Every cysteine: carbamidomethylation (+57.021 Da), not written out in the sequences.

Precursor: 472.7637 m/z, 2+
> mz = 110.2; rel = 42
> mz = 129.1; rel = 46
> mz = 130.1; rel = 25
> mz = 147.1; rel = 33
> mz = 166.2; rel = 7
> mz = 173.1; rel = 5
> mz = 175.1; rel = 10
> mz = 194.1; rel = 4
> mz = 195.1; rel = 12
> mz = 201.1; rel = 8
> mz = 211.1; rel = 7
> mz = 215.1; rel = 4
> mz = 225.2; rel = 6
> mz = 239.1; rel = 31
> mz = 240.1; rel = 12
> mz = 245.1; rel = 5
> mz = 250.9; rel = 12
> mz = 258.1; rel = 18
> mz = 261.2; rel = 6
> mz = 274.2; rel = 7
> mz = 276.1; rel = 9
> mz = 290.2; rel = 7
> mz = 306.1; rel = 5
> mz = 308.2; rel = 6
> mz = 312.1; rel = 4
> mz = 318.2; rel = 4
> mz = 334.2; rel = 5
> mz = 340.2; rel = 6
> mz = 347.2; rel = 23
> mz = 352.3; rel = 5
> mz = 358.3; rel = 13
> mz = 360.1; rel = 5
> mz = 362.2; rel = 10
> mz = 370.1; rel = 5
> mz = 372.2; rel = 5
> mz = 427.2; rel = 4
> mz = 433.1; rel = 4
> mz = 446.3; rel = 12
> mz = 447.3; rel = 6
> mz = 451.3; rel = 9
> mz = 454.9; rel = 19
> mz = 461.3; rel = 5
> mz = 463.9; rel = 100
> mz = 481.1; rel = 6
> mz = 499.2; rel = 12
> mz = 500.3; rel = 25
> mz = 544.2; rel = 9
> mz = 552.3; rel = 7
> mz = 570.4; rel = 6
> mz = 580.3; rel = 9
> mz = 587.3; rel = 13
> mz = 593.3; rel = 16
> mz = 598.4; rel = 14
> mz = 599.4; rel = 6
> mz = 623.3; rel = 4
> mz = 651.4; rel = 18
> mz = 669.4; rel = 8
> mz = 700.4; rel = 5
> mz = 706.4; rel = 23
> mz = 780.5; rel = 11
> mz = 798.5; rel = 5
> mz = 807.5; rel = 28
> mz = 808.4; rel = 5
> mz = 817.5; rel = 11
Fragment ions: 129.1 -> y1-H2O, 147.1 -> y1, 211.1 -> a2, 239.1 -> b2, 258.1 -> y2-H2O, 276.1 -> y2, 334.2 -> b3-H2O, 347.2 -> y3, 352.3 -> b3, 446.3 -> y4, 463.9 -> precursor-H2O^2, 499.2 -> b4, 580.3 -> b5-H2O, 593.3 -> y5, 598.4 -> b5, 599.4 -> b5 iso1, 651.4 -> b6-H2O, 669.4 -> b6, 706.4 -> y6, 780.5 -> b7-H2O, 798.5 -> b7, 807.5 -> y7, 808.4 -> y7 iso1
Interpretation: HTIFVAEK - 0.99
Calculated mass: 943.5127 Da
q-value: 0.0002
Precursor neutral mass: 943.513 Da
Order taken from the database: none

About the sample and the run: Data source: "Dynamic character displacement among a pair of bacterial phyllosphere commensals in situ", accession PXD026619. Species listed for the study: Rhizobium sp. Leaf68 and Sphingomonas sp. Leaf257. Protease: trypsin. Peptides were fragmented with HCD and the spectra were recorded on Orbitrap Fusion. Low-resolution MS/MS; allow 0.5 m/z on fragment masses.